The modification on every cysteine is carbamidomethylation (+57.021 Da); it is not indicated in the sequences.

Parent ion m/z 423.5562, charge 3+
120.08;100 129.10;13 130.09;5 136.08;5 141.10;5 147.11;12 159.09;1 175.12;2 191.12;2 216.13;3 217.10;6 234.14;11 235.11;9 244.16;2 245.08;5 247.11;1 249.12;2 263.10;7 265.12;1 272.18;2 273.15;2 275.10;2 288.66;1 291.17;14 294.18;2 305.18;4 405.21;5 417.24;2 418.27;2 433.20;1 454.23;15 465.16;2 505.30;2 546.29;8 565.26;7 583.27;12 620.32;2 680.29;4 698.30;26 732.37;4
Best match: MKEFLDSLASK
Estimated confidence: near certain
Modifications: none | Elemental formula: C56H93N13O18S | Monoisotopic mass: 1267.6482 Da | Precursor error: -1.1 ppm | Backbone bonds with an ion: 6 of 10 | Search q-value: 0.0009 | From protein: Transcriptional regulator QRICH1 (Qrich1, Q3UA37) | Neutral mass: 1267.647 Da | Order not shown by the fragments: M1-L5
Annotated peaks:
147.11 → y1
234.14 → y2
305.18 → y3
418.27 → y4
505.30 → y5
620.32 → y6
129.10 → y1-H2O
130.09 → y1-NH3
216.13 → y2-H2O
405.21 → internal KEF
120.08 → imm(F)

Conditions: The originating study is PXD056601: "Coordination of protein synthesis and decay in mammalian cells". This one is from Mus musculus. FASP digestion (TCEP reduction, iodoacetamide alkylation, trypsin/LysC), C18 StageTip desalting; nanoLC on 50 cm C18 column, 150 min gradient, Orbitrap Exploris 480, data-dependent HCD acquisition, label-free quantification. Digestion was done with trypsin. Recorded with HCD fragmentation (instrument: Orbitrap Exploris 480).